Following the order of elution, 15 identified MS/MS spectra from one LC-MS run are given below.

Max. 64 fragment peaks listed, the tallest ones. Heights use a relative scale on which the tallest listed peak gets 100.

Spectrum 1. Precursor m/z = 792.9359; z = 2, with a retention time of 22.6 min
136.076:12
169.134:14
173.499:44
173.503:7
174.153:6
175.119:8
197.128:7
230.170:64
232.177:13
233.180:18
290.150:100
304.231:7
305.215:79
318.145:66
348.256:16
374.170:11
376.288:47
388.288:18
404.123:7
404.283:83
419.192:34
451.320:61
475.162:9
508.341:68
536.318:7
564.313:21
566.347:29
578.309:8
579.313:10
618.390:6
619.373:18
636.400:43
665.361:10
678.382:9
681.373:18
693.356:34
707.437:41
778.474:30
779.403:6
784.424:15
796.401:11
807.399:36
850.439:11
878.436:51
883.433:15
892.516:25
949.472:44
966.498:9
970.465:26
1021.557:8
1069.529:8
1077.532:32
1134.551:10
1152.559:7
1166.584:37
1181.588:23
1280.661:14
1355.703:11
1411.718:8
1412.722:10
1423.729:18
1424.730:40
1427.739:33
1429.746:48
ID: (tmtpro)-VC(cam)ENAAQGK(tmtpro) (0.99)
Ion assignments: 305.22 intact tag, 376.29 a1, 404.12 internal C(cam)EN, 404.28 b1, 451.32 y1, 475.16 internal C(cam)ENA, 508.34 y2, 536.32 a2, 564.31 b2, 618.39 y3-H2O, 619.37 y3-NH3, 636.40 y3, 665.36 a3, 693.36 b3, 707.44 y4, 778.47 y5, 779.40 a4, 784.42 prec-NH3 2+, 807.40 b4, 850.44 a5, 878.44 b5, 892.52 y6, 949.47 b6, 1021.56 y7, 1077.53 b7, 1134.55 b8, 1181.59 y8

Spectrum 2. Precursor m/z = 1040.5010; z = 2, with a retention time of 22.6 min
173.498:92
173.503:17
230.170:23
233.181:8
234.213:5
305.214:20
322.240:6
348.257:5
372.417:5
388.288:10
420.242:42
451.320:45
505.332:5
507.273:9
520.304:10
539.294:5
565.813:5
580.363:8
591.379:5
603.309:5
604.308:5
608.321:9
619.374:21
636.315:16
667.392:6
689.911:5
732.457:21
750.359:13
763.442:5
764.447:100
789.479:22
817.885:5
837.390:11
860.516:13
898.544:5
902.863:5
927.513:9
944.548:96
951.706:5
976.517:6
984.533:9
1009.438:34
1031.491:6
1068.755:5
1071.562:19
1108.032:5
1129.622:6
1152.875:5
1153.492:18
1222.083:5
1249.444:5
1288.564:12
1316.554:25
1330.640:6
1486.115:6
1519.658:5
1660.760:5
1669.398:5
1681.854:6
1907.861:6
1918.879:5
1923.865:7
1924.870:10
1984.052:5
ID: (tmtpro)-DSENSGDSGYPSEK(tmtpro) (0.99)
Ion assignments: 305.21 intact tag, 420.24 b1, 451.32 y1, 507.27 b2, 580.36 y2, 608.32 a3, 636.32 b3, 667.39 y3, 750.36 b4, 764.45 y4, 837.39 b5, 927.51 y5, 984.53 y6, 1009.44 b7, 1031.49 prec-H2O 2+, 1071.56 y7, 1153.49 b9, 1288.56 a10, 1316.55 b10, 1330.64 y10, 1660.76 y13

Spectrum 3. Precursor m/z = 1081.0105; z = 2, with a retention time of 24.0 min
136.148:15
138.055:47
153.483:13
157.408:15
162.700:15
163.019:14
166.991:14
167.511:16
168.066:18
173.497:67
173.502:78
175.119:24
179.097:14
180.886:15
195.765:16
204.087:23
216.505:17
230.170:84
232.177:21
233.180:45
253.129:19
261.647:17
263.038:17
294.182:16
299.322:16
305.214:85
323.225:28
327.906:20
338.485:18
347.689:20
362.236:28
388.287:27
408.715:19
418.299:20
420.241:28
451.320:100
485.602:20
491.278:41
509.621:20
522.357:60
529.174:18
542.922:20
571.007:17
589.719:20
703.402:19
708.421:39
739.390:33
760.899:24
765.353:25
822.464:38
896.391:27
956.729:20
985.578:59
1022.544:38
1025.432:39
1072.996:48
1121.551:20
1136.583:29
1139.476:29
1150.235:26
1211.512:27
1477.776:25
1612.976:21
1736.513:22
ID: (tmtpro)-GEC(cam)NMENAENGEAK(tmtpro) (0.99)
Ion assignments: 305.21 intact tag, 362.24 b1, 451.32 y1, 491.28 b2, 522.36 y2, 708.42 y4, 765.35 b4, 822.46 y5, 896.39 b5, 1022.54 y7, 1025.43 b6, 1136.58 y8, 1139.48 b7

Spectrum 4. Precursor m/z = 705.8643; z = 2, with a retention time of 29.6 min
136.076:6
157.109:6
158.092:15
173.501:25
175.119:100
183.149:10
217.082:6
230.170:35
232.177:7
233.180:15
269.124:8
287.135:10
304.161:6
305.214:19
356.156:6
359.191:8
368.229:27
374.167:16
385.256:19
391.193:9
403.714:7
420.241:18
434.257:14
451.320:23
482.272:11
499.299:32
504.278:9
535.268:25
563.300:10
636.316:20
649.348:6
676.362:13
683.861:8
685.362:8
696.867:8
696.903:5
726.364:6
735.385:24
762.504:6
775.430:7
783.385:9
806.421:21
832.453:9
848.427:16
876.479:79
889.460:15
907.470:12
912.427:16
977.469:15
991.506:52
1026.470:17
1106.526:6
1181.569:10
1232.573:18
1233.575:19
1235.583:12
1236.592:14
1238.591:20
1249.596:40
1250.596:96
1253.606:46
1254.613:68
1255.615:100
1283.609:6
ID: (tmtpro)-EEYGENPLR (0.99)
Ion assignments: 136.08 Y immonium, 157.11 y1-H2O, 158.09 y1-NH3, 175.12 y1, 305.21 intact tag, 368.23 y3-NH3, 385.26 y3, 434.26 b1, 482.27 y4-NH3, 499.30 y4, 563.30 b2, 685.36 y6, 726.36 b3, 783.39 b4, 848.43 y7, 912.43 b5, 977.47 y8, 1026.47 b6
Further peaks fit a co-eluting peptide: (tmtpro)-DDTVATLSER, 2+, precursor 705.87. Ions: 304.16 y2, 391.19 y3, 504.28 y4, 535.27 b2, 636.32 b3, 676.36 y6, 735.39 b4, 775.43 y7, 806.42 b5, 876.48 y8, 907.47 b6, 991.51 y9

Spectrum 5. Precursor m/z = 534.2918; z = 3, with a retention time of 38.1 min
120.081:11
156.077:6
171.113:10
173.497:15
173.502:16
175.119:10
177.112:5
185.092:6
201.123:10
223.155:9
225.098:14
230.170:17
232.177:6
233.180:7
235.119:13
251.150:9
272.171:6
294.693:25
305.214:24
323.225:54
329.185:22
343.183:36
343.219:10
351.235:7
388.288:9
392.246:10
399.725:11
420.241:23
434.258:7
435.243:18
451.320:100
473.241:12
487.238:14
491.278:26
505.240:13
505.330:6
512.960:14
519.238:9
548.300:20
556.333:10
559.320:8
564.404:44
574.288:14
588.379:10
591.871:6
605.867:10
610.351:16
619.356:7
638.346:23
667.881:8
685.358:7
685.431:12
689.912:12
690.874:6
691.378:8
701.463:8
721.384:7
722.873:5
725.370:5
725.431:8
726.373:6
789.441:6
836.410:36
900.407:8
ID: (tmtpro)-DAFM(ox)DHLK(tmtpro) (0.98)
Ion assignments: 120.08 F immonium, 305.21 intact tag, 351.24 y3 2+, 392.25 a1, 420.24 b1, 451.32 y1, 491.28 b2, 512.96 prec-CH4SO 3+, 519.24 b6 2+, 564.40 y2, 610.35 a3, 638.35 b3, 701.46 y3, 721.38 b4-CH4SO, 836.41 b5-CH4SO, 900.41 b5

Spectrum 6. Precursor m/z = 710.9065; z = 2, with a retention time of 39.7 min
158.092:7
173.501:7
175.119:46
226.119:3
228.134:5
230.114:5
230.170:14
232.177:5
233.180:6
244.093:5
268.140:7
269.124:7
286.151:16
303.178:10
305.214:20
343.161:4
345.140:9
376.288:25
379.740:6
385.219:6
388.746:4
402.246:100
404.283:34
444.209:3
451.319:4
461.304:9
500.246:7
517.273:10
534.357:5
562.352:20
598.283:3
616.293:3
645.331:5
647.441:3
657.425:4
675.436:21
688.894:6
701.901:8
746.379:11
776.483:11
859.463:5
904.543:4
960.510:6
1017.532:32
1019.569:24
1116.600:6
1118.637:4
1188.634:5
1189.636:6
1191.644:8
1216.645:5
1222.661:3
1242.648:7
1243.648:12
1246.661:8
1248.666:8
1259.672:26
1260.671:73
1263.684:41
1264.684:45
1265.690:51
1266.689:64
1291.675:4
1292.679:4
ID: (tmtpro)-VGTLTQDVQR (0.99)
Ion assignments: 158.09 y1-NH3, 175.12 y1, 228.13 internal VQ, 230.11 internal TQ, 244.09 internal QD, 286.15 y2-NH3, 303.18 y2, 305.21 intact tag, 343.16 internal QDV, 345.14 internal TQD, 376.29 a1, 385.22 y3-NH3, 402.25 y3, 404.28 b1, 444.21 internal TQDV, 461.30 b2, 500.25 y4-NH3, 517.27 y4, 534.36 a3, 562.35 b3, 645.33 y5, 647.44 a4, 657.43 b4-H2O, 675.44 b4, 701.90 prec-H2O 2+, 746.38 y6, 776.48 b5, 859.46 y7, 904.54 b6, 960.51 y8, 1017.53 y9, 1019.57 b7, 1118.64 b8

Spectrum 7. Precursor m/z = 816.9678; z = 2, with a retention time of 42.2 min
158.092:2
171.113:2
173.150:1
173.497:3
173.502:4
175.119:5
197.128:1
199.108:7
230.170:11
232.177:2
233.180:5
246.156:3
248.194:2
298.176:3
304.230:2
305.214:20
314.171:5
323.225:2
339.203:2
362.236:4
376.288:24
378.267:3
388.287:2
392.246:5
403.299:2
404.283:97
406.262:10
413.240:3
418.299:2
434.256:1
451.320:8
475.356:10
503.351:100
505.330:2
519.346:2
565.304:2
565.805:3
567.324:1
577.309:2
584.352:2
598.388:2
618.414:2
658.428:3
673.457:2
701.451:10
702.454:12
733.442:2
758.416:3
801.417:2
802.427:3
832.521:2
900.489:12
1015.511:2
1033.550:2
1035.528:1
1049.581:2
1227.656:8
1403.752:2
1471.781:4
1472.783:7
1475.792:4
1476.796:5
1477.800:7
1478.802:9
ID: (tmtpro)-TLVDSTQPLQAR (0.90)
Ion assignments: 158.09 y1-NH3, 175.12 y1, 246.16 y2, 305.21 intact tag, 378.27 a1, 406.26 b1, 519.35 b2, 567.32 y5-NH3, 584.35 y5, 618.41 b3, 733.44 b4, 900.49 y8, 1015.51 y9, 1049.58 b7

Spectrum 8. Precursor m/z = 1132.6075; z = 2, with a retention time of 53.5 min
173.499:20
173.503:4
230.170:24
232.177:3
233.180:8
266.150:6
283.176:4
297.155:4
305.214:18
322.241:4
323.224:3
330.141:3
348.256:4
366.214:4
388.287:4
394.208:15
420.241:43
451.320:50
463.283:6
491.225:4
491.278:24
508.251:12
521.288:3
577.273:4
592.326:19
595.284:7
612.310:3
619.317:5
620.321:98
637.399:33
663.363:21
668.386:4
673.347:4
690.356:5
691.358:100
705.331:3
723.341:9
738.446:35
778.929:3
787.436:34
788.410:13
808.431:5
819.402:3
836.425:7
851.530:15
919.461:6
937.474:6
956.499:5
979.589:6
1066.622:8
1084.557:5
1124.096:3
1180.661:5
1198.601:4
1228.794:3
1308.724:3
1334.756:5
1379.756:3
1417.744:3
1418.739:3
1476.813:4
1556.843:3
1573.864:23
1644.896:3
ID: (tmtpro)-DAEAPPAQNSQLTWK(tmtpro) (0.99)
Ion assignments: 266.15 internal APP, 297.16 internal PAQ, 305.21 intact tag, 330.14 internal QNS, 394.21 internal PPAQ, 420.24 b1, 451.32 y1, 463.28 a2, 491.28 b2, 508.25 internal PPAQN, 592.33 a3, 595.28 internal PPAQNS, 620.32 b3, 637.40 y2, 663.36 a4, 673.35 b4-H2O, 691.36 b4, 738.45 y3, 778.93 y11-NH3 2+, 787.44 y11 2+, 788.41 b5, 851.53 y4, 956.50 b7, 979.59 y5, 1066.62 y6, 1084.56 b8, 1124.10 prec-NH3 2+, 1180.66 y7, 1198.60 b9, 1308.72 y8, 1379.76 y9, 1476.81 y10, 1556.84 y11-NH3, 1573.86 y11, 1644.90 y12

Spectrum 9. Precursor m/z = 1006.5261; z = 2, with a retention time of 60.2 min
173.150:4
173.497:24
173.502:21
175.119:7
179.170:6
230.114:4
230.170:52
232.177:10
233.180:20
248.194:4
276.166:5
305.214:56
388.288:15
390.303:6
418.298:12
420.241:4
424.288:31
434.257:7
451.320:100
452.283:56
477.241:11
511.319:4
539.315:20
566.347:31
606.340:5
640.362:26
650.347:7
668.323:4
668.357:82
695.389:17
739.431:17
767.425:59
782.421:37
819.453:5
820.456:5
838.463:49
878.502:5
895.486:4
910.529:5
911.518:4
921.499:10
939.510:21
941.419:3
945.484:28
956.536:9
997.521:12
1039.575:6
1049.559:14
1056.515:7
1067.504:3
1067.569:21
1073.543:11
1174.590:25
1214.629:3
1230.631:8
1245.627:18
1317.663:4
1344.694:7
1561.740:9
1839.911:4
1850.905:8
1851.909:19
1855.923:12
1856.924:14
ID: (tmtpro)-FSEVATQYSEDK(tmtpro) (0.99)
Ion assignments: 230.11 internal TQ, 305.21 intact tag, 424.29 a1, 451.32 y1, 452.28 b1, 511.32 a2, 539.32 b2, 566.35 y2, 640.36 a3, 650.35 b3-H2O, 668.36 b3, 695.39 y3, 739.43 a4, 767.43 b4, 782.42 y4, 820.46 b5-H2O, 838.46 b5, 911.52 a6, 921.50 b6-H2O, 939.51 b6, 945.48 y5, 997.52 prec-H2O 2+, 1039.58 a7, 1049.56 b7-H2O, 1056.52 y6-NH3, 1067.57 b7, 1073.54 y6, 1174.59 y7, 1230.63 b8, 1245.63 y8, 1317.66 b9, 1344.69 y9, 1561.74 b11

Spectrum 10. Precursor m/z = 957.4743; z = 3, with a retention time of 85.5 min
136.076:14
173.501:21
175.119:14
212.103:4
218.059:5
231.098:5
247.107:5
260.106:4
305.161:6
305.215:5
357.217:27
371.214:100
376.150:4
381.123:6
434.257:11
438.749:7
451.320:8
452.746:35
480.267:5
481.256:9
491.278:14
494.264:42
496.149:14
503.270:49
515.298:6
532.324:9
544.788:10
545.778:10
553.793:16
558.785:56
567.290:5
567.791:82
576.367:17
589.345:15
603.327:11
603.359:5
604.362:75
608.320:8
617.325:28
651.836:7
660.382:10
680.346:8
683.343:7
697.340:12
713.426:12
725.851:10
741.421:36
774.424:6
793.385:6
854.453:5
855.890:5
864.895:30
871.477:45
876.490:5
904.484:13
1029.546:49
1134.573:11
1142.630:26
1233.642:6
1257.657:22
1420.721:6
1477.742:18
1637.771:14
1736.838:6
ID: (tmtpro)-EGLHYTEVC(cam)GYDIASPNAGPLFR (0.99)
Ion assignments: 136.08 Y immonium, 175.12 y1, 212.10 internal PN, 218.06 internal C(cam)G, 231.10 internal TE, 260.11 internal VC(cam), 305.16 y2-NH3, 305.22 intact tag, 371.21 b4 2+, 381.12 internal C(cam)GY, 434.26 b1, 452.75 b5 2+, 491.28 b2, 494.26 b6-H2O 2+, 496.15 internal C(cam)GYD, 503.27 b6 2+, 515.30 y4-NH3, 532.32 y4, 558.79 b7-H2O 2+, 567.79 b7 2+, 576.37 a3, 589.35 y5, 604.36 b3, 608.32 b8-H2O 2+, 617.33 b8 2+, 660.38 y6, 697.34 b9 2+, 713.43 a4, 725.85 b10 2+, 741.42 b4, 774.42 y7, 854.45 y8-NH3, 855.89 b12-H2O 2+, 864.90 b12 2+, 871.48 y8, 876.49 a5, 904.48 b5, 1029.55 y10, 1134.57 b7, 1142.63 y11, 1233.64 b8, 1257.66 y12, 1420.72 y13, 1477.74 y14, 1637.77 y15, 1736.84 y16

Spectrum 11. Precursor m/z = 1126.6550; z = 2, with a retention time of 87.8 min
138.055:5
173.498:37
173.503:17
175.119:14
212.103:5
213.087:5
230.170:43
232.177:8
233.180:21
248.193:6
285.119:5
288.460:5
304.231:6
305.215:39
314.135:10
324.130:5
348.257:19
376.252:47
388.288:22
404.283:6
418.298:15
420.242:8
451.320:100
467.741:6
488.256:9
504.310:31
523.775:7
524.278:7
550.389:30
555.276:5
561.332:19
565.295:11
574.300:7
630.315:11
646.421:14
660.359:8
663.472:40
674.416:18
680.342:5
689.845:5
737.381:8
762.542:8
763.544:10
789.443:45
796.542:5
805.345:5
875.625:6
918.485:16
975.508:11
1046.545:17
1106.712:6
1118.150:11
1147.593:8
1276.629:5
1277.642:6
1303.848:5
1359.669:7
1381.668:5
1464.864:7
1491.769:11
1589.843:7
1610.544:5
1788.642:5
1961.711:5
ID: (tmtpro)-AQGLDEGATETLVLVK(tmtpro) (0.99)
Ion assignments: 305.22 intact tag, 348.26 a1, 376.25 b1, 451.32 y1, 504.31 b2, 550.39 y2, 561.33 b3, 646.42 a4, 663.47 y3, 674.42 b4, 762.54 y4, 789.44 b5, 875.63 y5, 918.49 b6, 975.51 b7, 1046.55 b8, 1118.15 prec-NH3 2+, 1147.59 b9, 1276.63 b10, 1277.64 b10 M+1, 1359.67 b11-H2O, 1589.84 b13

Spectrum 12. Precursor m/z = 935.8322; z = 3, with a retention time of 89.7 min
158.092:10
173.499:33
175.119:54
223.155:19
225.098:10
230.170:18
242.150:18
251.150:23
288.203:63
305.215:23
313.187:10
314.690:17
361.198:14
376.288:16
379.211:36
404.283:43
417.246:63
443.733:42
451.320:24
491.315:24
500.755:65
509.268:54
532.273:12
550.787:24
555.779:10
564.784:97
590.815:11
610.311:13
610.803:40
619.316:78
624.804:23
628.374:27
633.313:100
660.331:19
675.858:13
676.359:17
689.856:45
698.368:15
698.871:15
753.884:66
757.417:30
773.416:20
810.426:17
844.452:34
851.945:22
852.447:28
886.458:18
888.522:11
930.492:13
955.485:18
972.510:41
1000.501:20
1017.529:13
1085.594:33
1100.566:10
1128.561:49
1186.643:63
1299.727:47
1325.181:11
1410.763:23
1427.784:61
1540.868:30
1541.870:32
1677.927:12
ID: (tmtpro)-VSHEENQHLQLTIQALQDELR (0.99)
Ion assignments: 158.09 y1-NH3, 175.12 y1, 223.16 internal HL-CO, 225.10 internal SH, 242.15 internal LQ, 251.15 internal HL, 288.20 y2, 305.22 intact tag, 313.19 internal IQA, 314.69 b3 2+, 376.29 a1, 379.21 b4 2+, 404.28 b1, 417.25 y3, 443.73 b5 2+, 491.32 b2, 500.76 b6 2+, 532.27 y4, 555.78 b7-H2O 2+, 564.78 b7 2+, 624.80 b8-NH3 2+, 628.37 b3, 633.31 b8 2+, 660.33 y5, 689.86 b9 2+, 753.88 b10 2+, 757.42 b4, 773.42 y6, 810.43 b11 2+, 844.45 y7, 851.95 b12-H2O 2+, 852.45 b12-H2O 2+ M+1, 886.46 b5, 955.49 y8-NH3, 972.51 y8, 1000.50 b6, 1085.59 y9, 1100.57 a7, 1128.56 b7, 1186.64 y10, 1299.73 y11, 1410.76 y12-NH3, 1427.78 y12, 1540.87 y13, 1541.87 y13 M+1, 1677.93 y14

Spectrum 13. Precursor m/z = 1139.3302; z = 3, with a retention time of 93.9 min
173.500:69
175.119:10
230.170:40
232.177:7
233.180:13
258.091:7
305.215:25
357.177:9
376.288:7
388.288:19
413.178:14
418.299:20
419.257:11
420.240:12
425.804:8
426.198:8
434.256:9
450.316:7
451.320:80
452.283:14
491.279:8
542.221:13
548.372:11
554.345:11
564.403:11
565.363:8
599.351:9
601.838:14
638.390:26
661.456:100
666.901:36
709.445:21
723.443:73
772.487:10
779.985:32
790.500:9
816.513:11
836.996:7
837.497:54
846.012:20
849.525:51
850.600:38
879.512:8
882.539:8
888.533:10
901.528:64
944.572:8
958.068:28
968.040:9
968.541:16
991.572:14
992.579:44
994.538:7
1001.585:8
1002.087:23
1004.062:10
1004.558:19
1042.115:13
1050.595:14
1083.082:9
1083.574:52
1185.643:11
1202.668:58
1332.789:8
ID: (tmtpro)-LK(tmtpro)PC(cam)PAGIIDQLSVIPNSNEPLK(tmtpro) (0.99)
Ion assignments: 258.09 internal PC(cam), 305.22 intact tag, 357.18 internal IDQ, 413.18 internal PNSN, 418.30 b1, 425.80 b2 2+, 451.32 y1, 452.28 internal PAGII, 542.22 internal PNSNE, 554.35 b4 2+, 564.40 y2, 601.84 y8 2+, 638.39 b6 2+, 661.46 y3, 666.90 b7 2+, 723.44 b8 2+, 772.49 y4-H2O, 779.99 b9 2+, 790.50 y4, 837.50 b10 2+, 850.60 b2, 901.53 b11 2+, 958.07 b12 2+, 991.57 y6, 992.58 b13-H2O 2+, 1001.59 b13 2+, 1042.12 b14-H2O 2+, 1185.64 y8-NH3, 1202.67 y8, 1332.79 b7

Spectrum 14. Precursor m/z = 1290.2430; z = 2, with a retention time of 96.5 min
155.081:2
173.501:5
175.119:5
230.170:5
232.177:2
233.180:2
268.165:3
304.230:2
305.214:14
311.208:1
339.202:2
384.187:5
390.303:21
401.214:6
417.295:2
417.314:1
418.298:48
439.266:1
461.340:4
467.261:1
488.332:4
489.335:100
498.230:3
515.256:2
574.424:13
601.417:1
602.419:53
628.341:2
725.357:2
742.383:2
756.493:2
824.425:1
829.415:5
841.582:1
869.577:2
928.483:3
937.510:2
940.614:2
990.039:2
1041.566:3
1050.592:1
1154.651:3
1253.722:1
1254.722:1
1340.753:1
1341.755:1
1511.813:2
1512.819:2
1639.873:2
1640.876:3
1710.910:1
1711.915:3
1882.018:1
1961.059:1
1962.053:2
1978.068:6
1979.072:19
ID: (tmtpro)-IAIPGLAGAGNSVLLVSNLNPER (0.99)
Ion assignments: 155.08 internal PG, 175.12 y1, 268.17 internal IPG, 305.21 intact tag, 339.20 internal AIPG, 384.19 y3-NH3, 390.30 a1, 401.21 y3, 418.30 b1, 461.34 a2, 467.26 internal PGLAGA, 489.34 b2, 498.23 y4-NH3, 515.26 y4, 574.42 a3, 602.42 b3, 628.34 y5, 725.36 y6-NH3, 742.38 y6, 756.49 b5, 829.42 y7, 841.58 a6, 869.58 b6, 928.48 y8, 940.61 b7, 1041.57 y9, 1154.65 y10, 1253.72 y11, 1254.72 y11 M+1, 1340.75 y12, 1341.76 y12 M+1, 1511.81 y14, 1512.82 y14 M+1, 1639.87 y16, 1710.91 y17, 1961.06 y20-NH3, 1962.05 y20-NH3 M+1, 1978.07 y20

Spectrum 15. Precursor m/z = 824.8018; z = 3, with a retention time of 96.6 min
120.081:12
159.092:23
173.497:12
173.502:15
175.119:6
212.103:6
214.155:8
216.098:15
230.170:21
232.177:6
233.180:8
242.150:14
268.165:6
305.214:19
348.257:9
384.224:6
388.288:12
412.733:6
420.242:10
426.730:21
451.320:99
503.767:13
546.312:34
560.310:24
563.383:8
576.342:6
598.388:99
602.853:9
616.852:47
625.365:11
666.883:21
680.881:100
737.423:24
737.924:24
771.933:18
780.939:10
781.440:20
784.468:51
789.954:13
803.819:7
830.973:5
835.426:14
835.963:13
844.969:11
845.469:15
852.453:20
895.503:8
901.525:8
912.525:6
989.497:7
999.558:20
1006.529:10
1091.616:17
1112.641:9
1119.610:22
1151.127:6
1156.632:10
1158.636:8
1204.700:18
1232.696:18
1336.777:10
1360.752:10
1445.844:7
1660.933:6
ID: (tmtpro)-DRFEPGILQLSQWFK(tmtpro) (0.99)
Ion assignments: 120.08 F immonium, 159.09 W immonium, 214.16 internal LQ-CO, 216.10 internal SQ, 242.15 internal LQ, 268.17 internal PGI, 305.21 intact tag, 384.22 y3-NH3 2+, 420.24 b1, 426.73 b4 2+, 451.32 y1, 503.77 b6 2+, 560.31 b7 2+, 576.34 b2, 598.39 y2, 616.85 b8 2+, 680.88 b9 2+, 737.42 b10 2+, 737.92 b10 2+ M+1, 771.93 b11-H2O 2+, 780.94 b11 2+, 784.47 y3, 835.43 b4-NH3, 835.96 b12-H2O 2+, 844.97 b12 2+, 845.47 b12 2+ M+1, 852.45 b4, 895.50 y4-NH3, 912.53 y4, 989.50 b6-NH3, 999.56 y5, 1006.53 b6, 1091.62 a7, 1112.64 y6, 1119.61 b7, 1204.70 a8, 1232.70 b8, 1360.75 b9

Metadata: Sample: Rattus norvegicus. Conditions of this sample: material: whole brain. Proteolysis: trypsin. Acquisition details: instrument Orbitrap Fusion, fragmentation HCD.